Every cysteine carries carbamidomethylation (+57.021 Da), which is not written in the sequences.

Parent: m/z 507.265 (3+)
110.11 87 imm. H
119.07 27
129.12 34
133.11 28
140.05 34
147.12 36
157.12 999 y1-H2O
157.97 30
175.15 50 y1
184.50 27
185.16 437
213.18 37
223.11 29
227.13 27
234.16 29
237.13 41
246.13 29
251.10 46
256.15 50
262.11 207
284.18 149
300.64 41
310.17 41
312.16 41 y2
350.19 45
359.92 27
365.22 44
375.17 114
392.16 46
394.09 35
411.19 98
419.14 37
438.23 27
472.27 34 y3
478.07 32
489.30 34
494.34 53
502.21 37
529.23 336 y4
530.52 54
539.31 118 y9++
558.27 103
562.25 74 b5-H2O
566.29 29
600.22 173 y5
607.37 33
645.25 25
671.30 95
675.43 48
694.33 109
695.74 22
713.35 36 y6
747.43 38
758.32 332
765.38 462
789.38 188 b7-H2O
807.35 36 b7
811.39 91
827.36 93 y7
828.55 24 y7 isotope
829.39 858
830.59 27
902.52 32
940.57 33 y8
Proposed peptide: ETLVHLNLAGCHR [99%]
Chemical formula: C64H106N22O19S
Calculated monoisotopic mass: 1518.7725 Da
Share of listed intensity explained: 35%
Cleavages seen: 9 of 12
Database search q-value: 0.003

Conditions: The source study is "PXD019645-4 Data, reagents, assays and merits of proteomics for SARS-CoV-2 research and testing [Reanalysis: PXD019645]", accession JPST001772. Enzyme: trypsin. What were the spectra measured on? Orbitrap Fusion Lumos. The fragment scans are low resolution (about ±0.5 m/z).